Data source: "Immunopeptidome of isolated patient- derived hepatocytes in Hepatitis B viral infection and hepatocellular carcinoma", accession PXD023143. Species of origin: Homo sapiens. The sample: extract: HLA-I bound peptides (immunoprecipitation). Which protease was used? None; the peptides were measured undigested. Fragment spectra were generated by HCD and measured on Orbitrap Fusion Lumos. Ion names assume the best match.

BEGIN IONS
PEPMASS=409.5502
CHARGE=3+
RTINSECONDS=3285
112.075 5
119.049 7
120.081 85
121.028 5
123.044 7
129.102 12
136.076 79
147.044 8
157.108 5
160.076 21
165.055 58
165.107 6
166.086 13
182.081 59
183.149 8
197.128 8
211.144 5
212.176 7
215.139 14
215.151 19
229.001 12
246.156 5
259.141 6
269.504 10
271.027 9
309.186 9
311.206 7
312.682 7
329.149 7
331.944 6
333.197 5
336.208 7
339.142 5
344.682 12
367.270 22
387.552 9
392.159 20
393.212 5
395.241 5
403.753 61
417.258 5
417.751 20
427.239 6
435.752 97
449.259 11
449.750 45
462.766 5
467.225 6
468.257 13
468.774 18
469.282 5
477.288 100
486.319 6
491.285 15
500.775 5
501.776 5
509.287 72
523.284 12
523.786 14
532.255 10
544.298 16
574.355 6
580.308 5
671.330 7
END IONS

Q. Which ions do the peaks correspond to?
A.
120.081  Imm-F
136.076  Imm-Y
182.081  y_1+
329.149  y_2+
344.682  b_5++
393.212  b_6++
449.750  b_7++
468.257  b_4-CH4SO+
523.284  b_8++
523.786  b_8++ isotope
532.255  b_4+
671.330  b_5-NH3+

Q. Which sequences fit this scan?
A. RLM(+15.99)DRPIFY
Reliability: very high, 99%